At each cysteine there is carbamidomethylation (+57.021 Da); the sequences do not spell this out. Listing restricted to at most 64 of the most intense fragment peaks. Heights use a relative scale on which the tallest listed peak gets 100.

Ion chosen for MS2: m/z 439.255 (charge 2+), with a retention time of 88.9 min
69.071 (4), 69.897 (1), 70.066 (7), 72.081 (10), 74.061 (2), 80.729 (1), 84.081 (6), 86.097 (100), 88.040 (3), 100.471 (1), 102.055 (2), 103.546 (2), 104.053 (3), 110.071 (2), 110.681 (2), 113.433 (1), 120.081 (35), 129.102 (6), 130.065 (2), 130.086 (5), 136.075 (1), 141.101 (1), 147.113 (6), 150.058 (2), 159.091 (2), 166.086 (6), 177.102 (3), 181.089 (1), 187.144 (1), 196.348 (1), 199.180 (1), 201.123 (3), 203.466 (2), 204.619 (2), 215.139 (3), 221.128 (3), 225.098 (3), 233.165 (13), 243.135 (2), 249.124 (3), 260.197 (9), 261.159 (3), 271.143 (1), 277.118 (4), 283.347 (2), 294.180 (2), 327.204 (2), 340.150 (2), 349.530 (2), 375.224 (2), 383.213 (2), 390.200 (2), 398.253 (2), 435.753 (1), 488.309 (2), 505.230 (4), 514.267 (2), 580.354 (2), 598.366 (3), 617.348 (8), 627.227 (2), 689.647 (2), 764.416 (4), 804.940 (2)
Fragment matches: 147.11 y1+, 260.20 y2+, 488.31 y4+, 617.35 y5+, 764.42 y6+, 261.16 b2+, 390.20 b3+, 129.10 y1-H2O+, 130.09 y1-NH3+, 233.17 a2+, 215.14 internal-EL-CO, 243.14 internal-EL, 249.12 internal-FE-CO, 277.12 internal-FE, 505.23 internal-FEVE, 72.08 Imm-V, 84.08 Imm-K-NH3, 86.10 Imm-L/I, 102.06 Imm-E, 120.08 Imm-F
Likeliest peptide: LFEVELK (confidence 40%); else IFELDIK (confidence 20%)
Observed mass: 876.495 Da

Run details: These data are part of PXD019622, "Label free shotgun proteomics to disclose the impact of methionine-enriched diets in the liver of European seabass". Sample organism: Dicentrarchus labrax. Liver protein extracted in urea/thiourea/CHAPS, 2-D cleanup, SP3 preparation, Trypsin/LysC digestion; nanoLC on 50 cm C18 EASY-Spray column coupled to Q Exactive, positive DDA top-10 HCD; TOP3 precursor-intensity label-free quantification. Experimental condition: material: liver; time: 85 days of feeding. Protease for the digest: trypsin. Acquired on Q Exactive.